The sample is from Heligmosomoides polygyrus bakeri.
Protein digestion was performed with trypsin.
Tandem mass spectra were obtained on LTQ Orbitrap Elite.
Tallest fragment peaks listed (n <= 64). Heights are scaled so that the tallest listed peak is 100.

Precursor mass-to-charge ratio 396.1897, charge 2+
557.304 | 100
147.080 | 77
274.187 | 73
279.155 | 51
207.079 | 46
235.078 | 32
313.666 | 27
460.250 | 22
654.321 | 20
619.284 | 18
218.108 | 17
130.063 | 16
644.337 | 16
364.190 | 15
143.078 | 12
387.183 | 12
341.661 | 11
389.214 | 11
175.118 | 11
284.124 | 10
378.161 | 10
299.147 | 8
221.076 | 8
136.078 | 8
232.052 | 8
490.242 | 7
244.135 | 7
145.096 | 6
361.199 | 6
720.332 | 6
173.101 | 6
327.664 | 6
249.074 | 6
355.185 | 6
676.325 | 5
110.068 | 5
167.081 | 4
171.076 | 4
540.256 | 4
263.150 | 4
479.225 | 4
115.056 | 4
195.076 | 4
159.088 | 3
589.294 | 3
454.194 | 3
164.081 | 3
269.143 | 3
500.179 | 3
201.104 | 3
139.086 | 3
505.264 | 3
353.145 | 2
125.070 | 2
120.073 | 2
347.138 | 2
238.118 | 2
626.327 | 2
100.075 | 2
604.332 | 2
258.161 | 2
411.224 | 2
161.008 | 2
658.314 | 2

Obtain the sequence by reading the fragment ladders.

The precursor m/z of 396.1897 at charge 2+ translates to a neutral mass of 790.365 Da.

y ions read from the C-terminal end; the starting point is water plus a proton (19.018):
y1 175.118: +156.100 = R
y2 274.187: +99.069 = V
y3 389.214: +115.027 = D
y4 460.250: +71.036 = A
y5 557.304: +97.054 = P
y6 644.337: +87.033 = S
How far from the last y ion to MH+? 147.04 = M(+15.99)

The matching peptide is M[+15.9949]SPADVR; 790.364 Da is its calculated mass.

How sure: 0.99
Interpreted peaks: b2-CH4SO at 171.076 | y1 at 175.118 | a2 at 207.079 | b2 at 235.078 | y2 at 274.187 | y5++ at 279.155 | int. PAD at 284.124 | y6-H2O++ at 313.666 | prec-CH4SO++ at 364.190 | prec-H2O++ at 387.183 | y3 at 389.214 | b5-CH4SO at 454.194 | y4 at 460.250 | b5-H2O at 500.179 | y5 at 557.304 | y6-H2O at 626.327 | y6 at 644.337